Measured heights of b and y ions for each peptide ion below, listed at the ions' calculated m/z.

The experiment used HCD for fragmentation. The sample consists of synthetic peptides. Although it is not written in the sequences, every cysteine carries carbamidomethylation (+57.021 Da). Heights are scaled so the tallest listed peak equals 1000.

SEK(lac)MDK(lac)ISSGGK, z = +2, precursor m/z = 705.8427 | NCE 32
m/z: 147.113 height: 710 ion: y1
m/z: 204.134 height: 235 ion: y2
m/z: 217.082 height: 327 ion: b2
m/z: 261.156 height: 157 ion: y3
m/z: 348.188 height: 1000 ion: y4
m/z: 374.714 height: 29 ion: y7++
m/z: 417.198 height: 585 ion: b3
m/z: 435.220 height: 673 ion: y5
m/z: 548.304 height: 384 ion: y6
m/z: 597.805 height: 308 ion: y10++
m/z: 662.327 height: 117 ion: y11++
m/z: 663.265 height: 113 ion: b5
m/z: 748.420 height: 164 ion: y7
m/z: 863.382 height: 59 ion: b6
m/z: 863.447 height: 653 ion: y8
m/z: 994.487 height: 603 ion: y9
m/z: 1194.604 height: 264 ion: y10

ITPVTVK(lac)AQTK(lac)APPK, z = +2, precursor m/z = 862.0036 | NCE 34
m/z: 147.113 height: 44 ion: y1
m/z: 215.139 height: 89 ion: b2
m/z: 244.166 height: 218 ion: y2
m/z: 312.192 height: 15 ion: b3
m/z: 341.218 height: 1000 ion: y3
m/z: 411.260 height: 22 ion: b4
m/z: 412.255 height: 153 ion: y4
m/z: 512.308 height: 26 ion: b5
m/z: 556.819 height: 49 ion: y9++
m/z: 611.376 height: 16 ion: b6
m/z: 612.372 height: 53 ion: y5
m/z: 713.419 height: 103 ion: y6
m/z: 754.938 height: 58 ion: y13++
m/z: 841.478 height: 108 ion: y7
m/z: 912.515 height: 326 ion: y8
m/z: 1112.631 height: 336 ion: y9
m/z: 1211.699 height: 176 ion: y10
m/z: 1312.747 height: 310 ion: y11
m/z: 1411.816 height: 35 ion: y12
m/z: 1508.868 height: 79 ion: y13

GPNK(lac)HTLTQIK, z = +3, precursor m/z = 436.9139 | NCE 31
m/z: 147.113 height: 1000 ion: y1
m/z: 155.081 height: 622 ion: b2
m/z: 235.124 height: 49 ion: b4++
m/z: 260.197 height: 185 ion: y2
m/z: 303.653 height: 256 ion: b5++
m/z: 352.221 height: 187 ion: y6++
m/z: 354.177 height: 105 ion: b6++
m/z: 388.255 height: 33 ion: y3
m/z: 410.719 height: 28 ion: b7++
m/z: 420.751 height: 244 ion: y7++
m/z: 461.243 height: 196 ion: b8++
m/z: 469.241 height: 23 ion: b4
m/z: 489.303 height: 469 ion: y4
m/z: 520.809 height: 181 ion: y8++
m/z: 525.272 height: 71 ion: b9++
m/z: 577.830 height: 761 ion: y9++
m/z: 602.387 height: 217 ion: y5
m/z: 606.299 height: 144 ion: b5
m/z: 626.356 height: 70 ion: y10++
m/z: 703.435 height: 474 ion: y6
m/z: 707.347 height: 254 ion: b6
m/z: 820.431 height: 48 ion: b7
m/z: 840.494 height: 263 ion: y7
m/z: 921.479 height: 21 ion: b8

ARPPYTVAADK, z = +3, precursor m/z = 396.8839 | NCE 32
m/z: 147.113 height: 795 ion: y1
m/z: 163.103 height: 89 ion: b3++
m/z: 167.092 height: 109 ion: y3++
m/z: 202.611 height: 45 ion: y4++
m/z: 211.629 height: 239 ion: b4++
m/z: 228.146 height: 430 ion: b2
m/z: 252.145 height: 12 ion: y5++
m/z: 262.140 height: 560 ion: y2
m/z: 293.161 height: 9 ion: b5++
m/z: 325.198 height: 498 ion: b3
m/z: 333.177 height: 480 ion: y3
m/z: 343.685 height: 86 ion: b6++
m/z: 404.214 height: 1000 ion: y4
m/z: 422.251 height: 36 ion: b4
m/z: 464.256 height: 17 ion: b9++
m/z: 481.253 height: 89 ion: y9++
m/z: 503.282 height: 392 ion: y5
m/z: 585.314 height: 575 ion: b5
m/z: 604.330 height: 500 ion: y6
m/z: 686.362 height: 324 ion: b6
m/z: 767.393 height: 9 ion: y7
m/z: 785.430 height: 66 ion: b7

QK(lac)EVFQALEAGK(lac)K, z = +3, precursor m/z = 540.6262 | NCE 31
m/z: 147.113 height: 862 ion: y1
m/z: 238.147 height: 5 ion: y4++
m/z: 329.182 height: 290 ion: b2
m/z: 347.229 height: 129 ion: y2
m/z: 352.684 height: 62 ion: b5++
m/z: 359.211 height: 70 ion: y6++
m/z: 404.250 height: 456 ion: y3
m/z: 416.714 height: 206 ion: b6++
m/z: 458.225 height: 208 ion: b3
m/z: 458.759 height: 26 ion: y8++
m/z: 475.287 height: 568 ion: y4
m/z: 508.774 height: 34 ion: b8++
m/z: 557.293 height: 482 ion: b4
m/z: 604.330 height: 1000 ion: y5
m/z: 704.361 height: 297 ion: b5
m/z: 717.414 height: 356 ion: y6
m/z: 746.406 height: 3 ion: y12++
m/z: 788.451 height: 274 ion: y7
m/z: 832.420 height: 102 ion: b6
m/z: 903.457 height: 313 ion: b7
m/z: 916.510 height: 27 ion: y8
m/z: 1016.541 height: 7 ion: b8